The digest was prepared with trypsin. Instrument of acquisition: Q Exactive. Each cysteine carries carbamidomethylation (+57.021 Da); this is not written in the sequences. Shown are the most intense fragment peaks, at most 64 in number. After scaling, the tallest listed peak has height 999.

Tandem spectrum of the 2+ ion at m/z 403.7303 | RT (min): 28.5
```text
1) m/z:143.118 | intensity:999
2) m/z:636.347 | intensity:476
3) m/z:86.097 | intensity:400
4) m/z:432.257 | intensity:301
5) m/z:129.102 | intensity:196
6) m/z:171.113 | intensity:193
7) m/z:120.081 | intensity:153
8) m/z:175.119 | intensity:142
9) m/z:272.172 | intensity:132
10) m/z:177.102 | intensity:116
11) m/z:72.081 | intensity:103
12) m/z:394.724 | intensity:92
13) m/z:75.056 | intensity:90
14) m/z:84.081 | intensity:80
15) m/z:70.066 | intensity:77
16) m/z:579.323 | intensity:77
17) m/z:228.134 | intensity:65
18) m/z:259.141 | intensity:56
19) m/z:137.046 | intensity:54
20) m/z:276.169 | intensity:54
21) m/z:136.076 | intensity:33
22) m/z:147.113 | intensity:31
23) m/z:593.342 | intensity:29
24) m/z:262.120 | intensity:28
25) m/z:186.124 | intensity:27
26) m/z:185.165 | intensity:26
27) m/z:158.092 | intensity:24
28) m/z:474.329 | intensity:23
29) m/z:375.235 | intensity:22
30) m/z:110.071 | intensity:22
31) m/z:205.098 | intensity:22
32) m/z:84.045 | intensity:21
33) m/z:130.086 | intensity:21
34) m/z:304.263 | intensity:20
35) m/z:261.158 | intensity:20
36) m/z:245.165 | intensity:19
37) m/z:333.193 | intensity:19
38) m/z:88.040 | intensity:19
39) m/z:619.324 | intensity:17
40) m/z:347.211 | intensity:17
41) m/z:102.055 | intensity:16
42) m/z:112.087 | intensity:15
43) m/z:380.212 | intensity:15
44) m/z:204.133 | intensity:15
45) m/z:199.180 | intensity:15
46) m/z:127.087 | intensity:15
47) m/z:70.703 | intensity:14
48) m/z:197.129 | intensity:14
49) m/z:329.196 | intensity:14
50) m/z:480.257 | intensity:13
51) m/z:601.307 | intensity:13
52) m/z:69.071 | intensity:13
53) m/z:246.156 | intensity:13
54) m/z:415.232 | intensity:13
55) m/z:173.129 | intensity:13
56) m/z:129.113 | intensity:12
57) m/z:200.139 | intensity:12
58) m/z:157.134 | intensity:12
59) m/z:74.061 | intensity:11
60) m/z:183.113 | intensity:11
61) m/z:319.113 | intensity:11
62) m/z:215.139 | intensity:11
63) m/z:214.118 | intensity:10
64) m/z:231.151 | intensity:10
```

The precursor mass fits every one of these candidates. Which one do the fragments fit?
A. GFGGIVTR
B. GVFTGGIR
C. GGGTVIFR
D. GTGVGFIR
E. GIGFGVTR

E, i.e. GIGFGVTR. Counting the matched b and y ions gives 5 for A, 1 for B, 1 for C, 1 for D and 8 for E.

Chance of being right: 99%
Peak assignments: 72.081 is immonium V, 74.061 is immonium T, 86.097 is immonium L/I, 112.087 is immonium R-NH3, 120.081 is immonium F, 129.113 is immonium R, 143.118 is a2, 158.092 is y1-NH3, 171.113 is b2, 175.119 is y1, 177.102 is int. GF-CO, 200.139 is a3, 205.098 is int. GF, 228.134 is b3, 259.141 is y2-NH3, 262.120 is int. GFG, 276.169 is y2, 375.235 is y3, 394.724 is p-H2O 2+, 415.232 is y4-NH3, 432.257 is y4, 579.323 is y5, 619.324 is y6-NH3, 636.347 is y6